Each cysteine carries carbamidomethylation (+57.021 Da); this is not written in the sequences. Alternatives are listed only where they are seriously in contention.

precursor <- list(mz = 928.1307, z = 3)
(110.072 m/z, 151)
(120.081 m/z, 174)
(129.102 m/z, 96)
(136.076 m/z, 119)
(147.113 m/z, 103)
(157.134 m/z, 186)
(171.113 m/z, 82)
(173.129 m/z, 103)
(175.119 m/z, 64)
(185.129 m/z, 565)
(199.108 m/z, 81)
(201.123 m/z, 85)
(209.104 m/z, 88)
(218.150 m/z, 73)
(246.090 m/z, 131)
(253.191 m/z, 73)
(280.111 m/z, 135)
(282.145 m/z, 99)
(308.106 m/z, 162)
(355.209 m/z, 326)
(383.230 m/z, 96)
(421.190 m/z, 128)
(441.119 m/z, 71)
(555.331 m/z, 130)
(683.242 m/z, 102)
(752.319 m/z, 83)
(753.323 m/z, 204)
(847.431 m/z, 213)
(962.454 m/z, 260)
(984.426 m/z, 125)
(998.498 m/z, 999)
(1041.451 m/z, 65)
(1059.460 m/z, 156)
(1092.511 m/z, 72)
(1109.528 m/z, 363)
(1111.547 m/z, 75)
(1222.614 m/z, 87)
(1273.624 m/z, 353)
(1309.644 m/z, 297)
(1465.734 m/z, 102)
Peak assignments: 147.113 [y1]; 218.150 [y2]; 355.209 [y3]; 555.331 [y5]; 847.431 [y7]; 962.454 [y8]; 1109.528 [y9]; 1222.614 [y10]; 1309.644 [y11]; 1465.734 [y13]; 185.129 [b2]; 129.102 [y1-H2O]; 201.123 [y2-NH3]; 1092.511 [y9-NH3]; 157.134 [a2]; 171.113 [int(PT-CO)]; 199.108 [int(PT)]; 209.104 [int(HA)]; 383.230 [int(AIPT)]; 110.072 [imm. H]; 120.081 [imm. F]; 136.076 [imm. Y]
Peptide matches:
  IAIPTTSGTGSETTGVSIFDYESIHAK	fairly confident
Mods: none
Elemental formula: C122H192N30O44
Theoretical neutral mass: 2781.3709 Da
Precursor error: -0.2 ppm
Intensity explained: 55%

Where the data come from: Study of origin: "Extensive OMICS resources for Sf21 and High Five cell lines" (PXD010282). Organisms in this study: Spodoptera frugiperda and Trichoplusia ni. The sample: strain: Sf21; material: cells; extract: tryptic peptides, high pH reversed-phase prefractionated; method: MaxQuant Andromeda peak list, HCD FTMS. Enzymatic digestion was performed using trypsin. Processing: isotope clusters collapsed and converted to charge 1; other peaks left as measured.